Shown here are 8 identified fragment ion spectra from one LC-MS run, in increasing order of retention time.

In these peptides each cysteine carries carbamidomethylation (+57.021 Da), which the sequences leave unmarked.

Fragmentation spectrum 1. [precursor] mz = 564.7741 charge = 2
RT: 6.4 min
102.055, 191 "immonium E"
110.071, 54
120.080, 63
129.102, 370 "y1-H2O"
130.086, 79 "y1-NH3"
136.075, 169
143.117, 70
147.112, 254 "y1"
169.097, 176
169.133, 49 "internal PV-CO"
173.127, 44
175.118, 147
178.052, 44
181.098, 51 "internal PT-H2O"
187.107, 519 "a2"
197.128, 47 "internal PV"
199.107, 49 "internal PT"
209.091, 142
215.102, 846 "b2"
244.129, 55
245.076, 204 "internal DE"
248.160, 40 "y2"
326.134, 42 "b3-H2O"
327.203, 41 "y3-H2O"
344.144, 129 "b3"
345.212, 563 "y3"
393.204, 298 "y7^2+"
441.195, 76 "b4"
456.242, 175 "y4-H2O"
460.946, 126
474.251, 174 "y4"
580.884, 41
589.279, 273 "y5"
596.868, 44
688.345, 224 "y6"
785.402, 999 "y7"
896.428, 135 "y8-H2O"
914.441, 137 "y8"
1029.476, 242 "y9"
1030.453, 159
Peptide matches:
#1 VDEPVDEPTK (0.99)
PTMs: none
Monoisotopic mass: 1127.5346 Da
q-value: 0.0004
Species: Dictyostelium discoideum
Precursor neutral mass: 1127.534 Da

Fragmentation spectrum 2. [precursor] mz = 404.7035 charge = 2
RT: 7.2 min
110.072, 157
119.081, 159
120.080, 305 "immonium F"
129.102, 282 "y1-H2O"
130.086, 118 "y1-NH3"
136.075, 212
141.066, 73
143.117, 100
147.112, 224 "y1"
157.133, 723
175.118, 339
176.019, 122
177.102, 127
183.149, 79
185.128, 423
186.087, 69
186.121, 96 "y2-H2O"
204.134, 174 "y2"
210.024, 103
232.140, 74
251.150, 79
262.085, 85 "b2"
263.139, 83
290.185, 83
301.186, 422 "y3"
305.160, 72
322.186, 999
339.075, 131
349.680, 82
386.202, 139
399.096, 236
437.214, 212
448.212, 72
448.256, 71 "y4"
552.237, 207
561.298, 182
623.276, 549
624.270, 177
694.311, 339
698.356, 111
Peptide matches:
#1 TCVFPGK (0.95)
PTMs: only the fixed ones
Monoisotopic mass: 807.3949 Da
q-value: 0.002
Species: Dictyostelium discoideum
Precursor neutral mass: 807.392 Da
Likely co-fragmented peptide: LAADDFR (2+), giving y1 175.118, b2 185.128, y2 322.186, y3 437.214, y4 552.237, y5 623.276, y6 694.311

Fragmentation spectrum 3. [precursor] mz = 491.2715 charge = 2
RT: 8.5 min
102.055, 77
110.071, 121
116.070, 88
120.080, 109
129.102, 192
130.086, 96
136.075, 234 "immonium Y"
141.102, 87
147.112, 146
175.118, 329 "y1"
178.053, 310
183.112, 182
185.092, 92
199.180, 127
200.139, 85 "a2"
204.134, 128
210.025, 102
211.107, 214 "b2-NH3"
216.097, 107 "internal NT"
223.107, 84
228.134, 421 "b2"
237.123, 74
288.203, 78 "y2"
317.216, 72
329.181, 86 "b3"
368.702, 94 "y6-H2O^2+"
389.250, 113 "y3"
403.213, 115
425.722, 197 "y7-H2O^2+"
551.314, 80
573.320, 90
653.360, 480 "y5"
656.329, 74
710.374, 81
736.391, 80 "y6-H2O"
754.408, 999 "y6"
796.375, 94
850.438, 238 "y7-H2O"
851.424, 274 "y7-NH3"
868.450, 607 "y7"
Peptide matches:
#1 INTYTTIR (0.99)
PTMs: none
Monoisotopic mass: 980.5291 Da
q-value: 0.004
Species: Dictyostelium discoideum
Precursor neutral mass: 980.528 Da

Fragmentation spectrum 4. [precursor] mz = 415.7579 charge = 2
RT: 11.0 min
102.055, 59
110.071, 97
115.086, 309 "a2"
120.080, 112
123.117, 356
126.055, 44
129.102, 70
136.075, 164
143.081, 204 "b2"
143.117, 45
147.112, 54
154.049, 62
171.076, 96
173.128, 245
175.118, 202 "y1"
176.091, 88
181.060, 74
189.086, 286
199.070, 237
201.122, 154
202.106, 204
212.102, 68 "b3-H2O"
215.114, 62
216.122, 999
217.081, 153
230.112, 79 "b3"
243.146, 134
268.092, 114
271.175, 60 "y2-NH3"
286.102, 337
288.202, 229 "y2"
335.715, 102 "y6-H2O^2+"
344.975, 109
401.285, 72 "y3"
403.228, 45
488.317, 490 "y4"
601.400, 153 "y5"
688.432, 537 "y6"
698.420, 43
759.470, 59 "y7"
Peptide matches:
#1 AASLSLLR (0.99)
PTMs: none
Monoisotopic mass: 829.5022 Da
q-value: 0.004
Species: Dictyostelium discoideum
Precursor neutral mass: 829.501 Da

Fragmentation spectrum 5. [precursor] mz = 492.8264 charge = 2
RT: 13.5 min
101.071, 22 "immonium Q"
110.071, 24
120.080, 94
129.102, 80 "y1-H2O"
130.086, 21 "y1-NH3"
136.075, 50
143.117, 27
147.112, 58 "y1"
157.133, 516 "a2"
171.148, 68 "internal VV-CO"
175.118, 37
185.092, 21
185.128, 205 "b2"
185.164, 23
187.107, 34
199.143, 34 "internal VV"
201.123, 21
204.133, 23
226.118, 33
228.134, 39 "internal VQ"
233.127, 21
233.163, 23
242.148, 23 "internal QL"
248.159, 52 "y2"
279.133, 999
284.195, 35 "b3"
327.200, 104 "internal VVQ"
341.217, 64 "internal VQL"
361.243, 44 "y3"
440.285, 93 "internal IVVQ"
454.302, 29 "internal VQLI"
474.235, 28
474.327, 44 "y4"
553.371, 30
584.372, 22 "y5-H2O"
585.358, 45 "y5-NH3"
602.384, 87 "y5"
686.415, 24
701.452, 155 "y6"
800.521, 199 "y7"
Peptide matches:
#1 AIVVQLITK (0.99)
PTMs: none
Monoisotopic mass: 983.6379 Da
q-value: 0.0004
Species: Dictyostelium discoideum
Precursor neutral mass: 983.638 Da

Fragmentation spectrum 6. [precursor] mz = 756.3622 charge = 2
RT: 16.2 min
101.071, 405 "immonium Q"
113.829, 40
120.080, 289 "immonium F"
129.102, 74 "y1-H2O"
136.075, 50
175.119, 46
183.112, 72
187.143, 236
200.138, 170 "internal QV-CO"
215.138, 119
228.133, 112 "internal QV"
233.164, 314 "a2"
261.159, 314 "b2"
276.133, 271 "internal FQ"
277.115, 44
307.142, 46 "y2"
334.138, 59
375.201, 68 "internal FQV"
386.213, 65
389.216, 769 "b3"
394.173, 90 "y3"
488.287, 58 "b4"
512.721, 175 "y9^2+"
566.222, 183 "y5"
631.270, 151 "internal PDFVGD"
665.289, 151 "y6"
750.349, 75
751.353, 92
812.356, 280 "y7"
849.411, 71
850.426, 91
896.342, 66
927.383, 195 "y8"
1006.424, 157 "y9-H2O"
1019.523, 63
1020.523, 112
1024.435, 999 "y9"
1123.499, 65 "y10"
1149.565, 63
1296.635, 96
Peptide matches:
#1 IFQVPDFVGDSCK (0.99)
PTMs: only the fixed ones
Monoisotopic mass: 1510.7126 Da
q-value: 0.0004
Species: Dictyostelium discoideum
Precursor neutral mass: 1510.710 Da

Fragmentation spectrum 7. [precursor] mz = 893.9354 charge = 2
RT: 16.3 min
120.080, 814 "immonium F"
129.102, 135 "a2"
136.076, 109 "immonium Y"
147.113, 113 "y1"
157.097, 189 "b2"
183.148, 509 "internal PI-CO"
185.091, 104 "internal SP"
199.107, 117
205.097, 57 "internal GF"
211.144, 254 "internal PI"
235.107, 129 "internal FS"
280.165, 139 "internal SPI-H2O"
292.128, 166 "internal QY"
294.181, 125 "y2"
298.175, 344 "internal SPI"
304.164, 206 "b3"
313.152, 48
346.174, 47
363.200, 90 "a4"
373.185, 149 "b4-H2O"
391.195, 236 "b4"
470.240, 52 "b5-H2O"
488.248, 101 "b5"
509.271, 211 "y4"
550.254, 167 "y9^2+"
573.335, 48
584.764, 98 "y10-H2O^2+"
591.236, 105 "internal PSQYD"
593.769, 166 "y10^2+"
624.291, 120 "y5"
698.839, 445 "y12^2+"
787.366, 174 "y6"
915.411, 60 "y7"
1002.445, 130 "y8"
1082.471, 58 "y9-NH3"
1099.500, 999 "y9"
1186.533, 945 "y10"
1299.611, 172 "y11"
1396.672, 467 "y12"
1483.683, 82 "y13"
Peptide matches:
#1 VGFSPISPSQYDTNFK (0.99)
PTMs: none
Monoisotopic mass: 1785.8574 Da
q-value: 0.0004
Species: Dictyostelium discoideum
Precursor neutral mass: 1785.856 Da

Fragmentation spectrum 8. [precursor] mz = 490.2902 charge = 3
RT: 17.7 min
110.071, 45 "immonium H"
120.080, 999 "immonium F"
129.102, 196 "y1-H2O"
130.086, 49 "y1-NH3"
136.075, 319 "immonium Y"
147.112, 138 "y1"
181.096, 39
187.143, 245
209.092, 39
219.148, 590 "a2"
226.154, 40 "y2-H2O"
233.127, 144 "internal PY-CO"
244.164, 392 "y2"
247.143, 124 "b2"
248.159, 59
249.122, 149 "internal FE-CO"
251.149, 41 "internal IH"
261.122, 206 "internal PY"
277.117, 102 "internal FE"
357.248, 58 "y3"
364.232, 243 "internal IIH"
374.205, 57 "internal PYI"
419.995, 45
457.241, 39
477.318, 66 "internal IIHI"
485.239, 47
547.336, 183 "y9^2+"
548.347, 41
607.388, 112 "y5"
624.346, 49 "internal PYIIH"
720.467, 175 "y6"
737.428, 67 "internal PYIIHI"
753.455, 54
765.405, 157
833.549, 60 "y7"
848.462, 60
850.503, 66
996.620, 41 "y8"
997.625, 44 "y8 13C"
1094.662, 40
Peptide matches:
#1 VFEPYIIHILPK (0.99)
PTMs: none
Monoisotopic mass: 1467.8490 Da
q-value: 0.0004
Species: Dictyostelium discoideum
Precursor neutral mass: 1467.849 Da

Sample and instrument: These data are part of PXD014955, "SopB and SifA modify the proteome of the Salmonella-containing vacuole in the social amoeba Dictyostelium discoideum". The study covers Dictyostelium discoideum and Salmonella enterica subsp. enterica serovar Typhimurium str. 14028S. Sample conditions: fraction: gel slice 3. Protein cleavage by trypsin. The spectra come from Q Exactive, and fragmentation was by HCD.